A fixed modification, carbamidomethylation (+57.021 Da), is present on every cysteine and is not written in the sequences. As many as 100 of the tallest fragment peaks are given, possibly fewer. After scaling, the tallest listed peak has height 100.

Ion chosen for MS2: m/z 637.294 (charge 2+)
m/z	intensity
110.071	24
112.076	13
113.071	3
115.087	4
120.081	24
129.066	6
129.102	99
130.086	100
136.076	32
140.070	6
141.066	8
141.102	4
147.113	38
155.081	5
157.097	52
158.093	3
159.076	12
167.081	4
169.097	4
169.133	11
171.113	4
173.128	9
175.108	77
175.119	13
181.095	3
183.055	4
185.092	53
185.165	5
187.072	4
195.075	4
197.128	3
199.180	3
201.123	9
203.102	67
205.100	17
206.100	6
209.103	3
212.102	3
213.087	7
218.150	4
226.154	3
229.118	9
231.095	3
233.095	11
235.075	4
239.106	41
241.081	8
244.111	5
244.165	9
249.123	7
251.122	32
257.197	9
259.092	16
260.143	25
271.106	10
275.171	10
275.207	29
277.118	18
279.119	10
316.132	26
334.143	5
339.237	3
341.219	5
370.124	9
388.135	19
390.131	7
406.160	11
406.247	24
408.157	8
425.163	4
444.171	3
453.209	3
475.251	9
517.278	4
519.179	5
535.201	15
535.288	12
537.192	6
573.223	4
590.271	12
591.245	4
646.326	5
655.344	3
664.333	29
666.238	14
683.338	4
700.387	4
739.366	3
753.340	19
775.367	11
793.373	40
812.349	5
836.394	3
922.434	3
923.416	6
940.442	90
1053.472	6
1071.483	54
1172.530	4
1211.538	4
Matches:
* TTMFEEEMKK | 99%
Explained intensity: 65%
Backbone bonds with an ion: 9 of 9
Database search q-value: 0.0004
Observed mass: 1272.573 Da
Order not shown by the fragments: none
Explained peaks:
y1: 147.113
y2: 275.207
y3: 406.247
y4: 535.288
y5: 664.333
y6: 793.373
y7: 940.442
y8: 1071.483
y9: 1172.530
b2: 203.102
b3: 334.143
y1-H2O: 129.102
y1-NH3: 130.086
y2-H2O: 257.197
y4-H2O: 517.278
y5-H2O: 646.326
y6-H2O: 775.367
y7-H2O: 922.434
y7-NH3: 923.416
y8-H2O: 1053.472
b2-H2O: 185.092
b3-H2O: 316.132
a2: 175.108
internal-TM-CO: 205.100
internal-EE-CO: 231.095
internal-TM: 233.095
internal-EE-H2O: 241.081
internal-FE-CO: 249.123
internal-EE: 259.092
internal-MK: 260.143
internal-FE: 277.118
internal-EEE-H2O: 370.124
internal-EEE: 388.135
internal-EEM: 390.131
internal-FEE: 406.160
internal-MFE: 408.157
internal-FEEE: 535.201
imm F: 120.081

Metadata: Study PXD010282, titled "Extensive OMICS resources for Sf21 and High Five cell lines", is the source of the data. The study's record names Spodoptera frugiperda and Trichoplusia ni. Conditions of this sample: strain: Sf21; material: cells; extract: tryptic peptides, high pH reversed-phase prefractionated; method: MaxQuant Andromeda peak list, HCD FTMS. Peptides were generated by digestion with trypsin. The peak lists were processed by MaxQuant, which moves fragments of known charge to their 1+ m/z.